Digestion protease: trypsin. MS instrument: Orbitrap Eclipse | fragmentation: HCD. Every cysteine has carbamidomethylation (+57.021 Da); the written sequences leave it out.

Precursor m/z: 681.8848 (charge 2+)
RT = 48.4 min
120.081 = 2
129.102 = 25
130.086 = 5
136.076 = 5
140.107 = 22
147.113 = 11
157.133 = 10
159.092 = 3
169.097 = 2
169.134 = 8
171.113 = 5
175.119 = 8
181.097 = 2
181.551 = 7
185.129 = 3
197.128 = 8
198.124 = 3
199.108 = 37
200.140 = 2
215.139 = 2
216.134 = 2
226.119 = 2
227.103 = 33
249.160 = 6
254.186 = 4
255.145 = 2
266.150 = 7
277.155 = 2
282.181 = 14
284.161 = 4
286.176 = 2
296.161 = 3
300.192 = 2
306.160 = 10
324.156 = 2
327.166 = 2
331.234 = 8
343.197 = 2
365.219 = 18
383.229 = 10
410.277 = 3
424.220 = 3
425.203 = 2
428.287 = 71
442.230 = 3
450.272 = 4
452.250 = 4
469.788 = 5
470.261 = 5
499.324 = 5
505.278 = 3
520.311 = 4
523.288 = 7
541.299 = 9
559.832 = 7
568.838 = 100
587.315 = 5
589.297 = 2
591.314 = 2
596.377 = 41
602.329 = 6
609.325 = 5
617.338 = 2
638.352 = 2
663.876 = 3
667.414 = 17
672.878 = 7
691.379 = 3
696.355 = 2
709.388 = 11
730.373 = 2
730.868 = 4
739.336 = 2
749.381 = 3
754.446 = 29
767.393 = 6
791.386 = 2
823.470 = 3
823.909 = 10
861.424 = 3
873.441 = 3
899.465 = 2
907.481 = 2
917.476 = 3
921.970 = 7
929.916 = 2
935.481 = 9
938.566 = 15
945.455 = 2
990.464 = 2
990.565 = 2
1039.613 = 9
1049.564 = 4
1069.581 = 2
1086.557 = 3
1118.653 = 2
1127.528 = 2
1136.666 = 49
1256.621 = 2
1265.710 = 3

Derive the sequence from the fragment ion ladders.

Given a precursor m/z of 681.8848 and a charge of 2+, the neutral mass equals 1361.755 Da.

Series: y; read from: C-terminus; start: water plus a proton (19.018):
y1 147.113: +128.095 = K
y 331.234: +184.121 = possibly A + L/I
y 428.287: +97.053 = P
y 499.324: +71.037 = A
y 596.377: +97.053 = P
y 667.414: +71.037 = A
y 754.446: +87.032 = S
y 938.566: +184.120 = possibly A + L/I
y 1039.613: +101.047 = T
y 1136.666: +97.053 = P
y 1265.710: +129.044 = E
Gap between the last y ion and the whole peptide (MH+): 97.05 = P

b series (read from the N-terminus; start 1.007, a proton):
b2 227.103: +226.096 = possibly E + P
b3 324.156: +97.053 = P
b4 425.203: +101.047 = T
b 609.325: +184.122 = possibly A + L/I
b 696.355: +87.030 = S
b 767.393: +71.038 = A
b 935.481: +168.088 = possibly A + P
How far from the last b ion to MH+ minus water? 409.27 = a gap of unknown composition

Result: PEPT<184.122>SAPAP<184.121>K, incomplete where a mass is shown.

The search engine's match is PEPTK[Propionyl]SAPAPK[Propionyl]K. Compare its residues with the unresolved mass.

- K[Propionyl]: calculated 184.121, observed 184.122
- K[Propionyl]: calculated 184.121, observed 184.121
Its calculated mass is 1361.755 Da, and the precursor gives 1361.755.

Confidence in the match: 90%
What each peak is:
147.11  y1
331.23  y2
428.29  y3
499.32  y4
596.38  y5
667.41  y6
754.45  y7
938.57  y8
469.79  y8 2+
1039.61  y9
520.31  y9 2+
1136.67  y10
568.84  y10 2+
1265.71  y11
227.10  b2
324.16  b3
425.20  b4
609.33  b5
696.36  b6
767.39  b7
935.48  b9
129.10  y1-H2O
130.09  y1-NH3
410.28  y3-H2O
1118.65  y10-H2O
559.83  y10-H2O 2+
591.31  b5-H2O
749.38  b7-H2O
917.48  b9-H2O
199.11  a2
296.16  a3
672.88  p-H2O 2+
169.10  internal AP
254.19  internal PK[Propionyl]-CO
266.15  internal PAP
282.18  internal PK[Propionyl]
286.18  internal TK[Propionyl]
327.17  internal SAPA
343.20  internal K[Propionyl]SA
365.22  internal PTK[Propionyl]-H2O
383.23  internal PTK[Propionyl]
450.27  internal PAPK[Propionyl]
470.26  internal PTK[Propionyl]S
541.30  internal PTK[Propionyl]SA
638.35  internal PTK[Propionyl]SAP